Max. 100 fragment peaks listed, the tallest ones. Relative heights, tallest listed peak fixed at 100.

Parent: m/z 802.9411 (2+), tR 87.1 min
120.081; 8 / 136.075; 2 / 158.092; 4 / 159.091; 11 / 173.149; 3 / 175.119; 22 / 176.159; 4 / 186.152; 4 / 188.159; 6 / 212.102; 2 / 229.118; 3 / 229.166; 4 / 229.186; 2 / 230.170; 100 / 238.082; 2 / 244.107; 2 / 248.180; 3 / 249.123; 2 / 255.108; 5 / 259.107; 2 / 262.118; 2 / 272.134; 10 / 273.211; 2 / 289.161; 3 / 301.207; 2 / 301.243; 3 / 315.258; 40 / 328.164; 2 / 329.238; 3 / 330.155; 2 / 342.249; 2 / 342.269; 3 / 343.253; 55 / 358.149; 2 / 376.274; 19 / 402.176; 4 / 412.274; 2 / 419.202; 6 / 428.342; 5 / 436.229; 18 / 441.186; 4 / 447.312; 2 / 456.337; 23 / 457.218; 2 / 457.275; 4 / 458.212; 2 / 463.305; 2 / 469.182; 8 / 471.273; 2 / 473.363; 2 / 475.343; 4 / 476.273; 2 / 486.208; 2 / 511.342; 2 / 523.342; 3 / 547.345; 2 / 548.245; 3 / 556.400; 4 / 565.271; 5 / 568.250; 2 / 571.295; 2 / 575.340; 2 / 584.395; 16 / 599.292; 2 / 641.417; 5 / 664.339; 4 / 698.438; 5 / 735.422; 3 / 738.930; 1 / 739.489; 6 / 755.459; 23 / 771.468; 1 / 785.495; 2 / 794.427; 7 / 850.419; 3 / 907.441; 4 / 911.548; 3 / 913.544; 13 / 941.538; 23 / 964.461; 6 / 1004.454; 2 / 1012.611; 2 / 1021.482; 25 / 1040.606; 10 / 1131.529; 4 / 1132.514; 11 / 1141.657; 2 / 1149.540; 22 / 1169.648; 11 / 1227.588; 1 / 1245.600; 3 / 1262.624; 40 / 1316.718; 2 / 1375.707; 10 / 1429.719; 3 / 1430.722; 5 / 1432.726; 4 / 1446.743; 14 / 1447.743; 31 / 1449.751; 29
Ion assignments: 175.119 is y1, 289.161 is y2, 436.229 is y3, 565.271 is y4, 664.339 is y5, 850.419 is y6, 907.441 is y7, 964.461 is y8, 1021.482 is y9, 1149.540 is y10, 1262.624 is y11, 343.253 is b1, 456.337 is b2, 584.395 is b3, 641.417 is b4, 698.438 is b5, 755.459 is b6, 941.538 is b7, 1040.606 is b8, 1169.648 is b9, 1316.718 is b10, 158.092 is y1-NH3, 272.134 is y2-NH3, 419.202 is y3-NH3, 548.245 is y4-NH3, 1004.454 is y9-NH3, 1131.529 is y10-H2O, 1132.514 is y10-NH3, 1245.600 is y11-NH3, 315.258 is a1, 428.342 is a2, 556.400 is a3, 913.544 is a7, 1012.611 is a8, 1141.657 is a9, 794.427 is prec-NH3++, 229.118 is VE internal, 244.107 is GW internal, 262.118 is FN internal, 358.149 is GGGW internal, 120.081 is imm. F, 159.091 is imm. W, 230.170 is tag ion
Likeliest peptide: (tmt)-IIQGGGWVEFNR 99%
PTMs: a TMT 6/10/11-plex tag on the N-terminus | Chemical formula: C71[13C]4H114N19[15N]O19 | Matched intensity: 70% | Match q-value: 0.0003 | From protein: protein-serine/threonine phosphatase (Cg17746, Q9VZS1) | Location: 164-175 | Species: Drosophila melanogaster | Precursor neutral mass: 1603.868 Da

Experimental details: The sample was taken from Drosophila melanogaster. Conditions of this sample: run type: fraction series; strain: w1118; material: thorax (skeletal muscle), male; mixed conditions: age 1 week and 8 weeks; fraction: 4. Digestion of the proteins employed trypsin. Instrument: Orbitrap Fusion, HCD.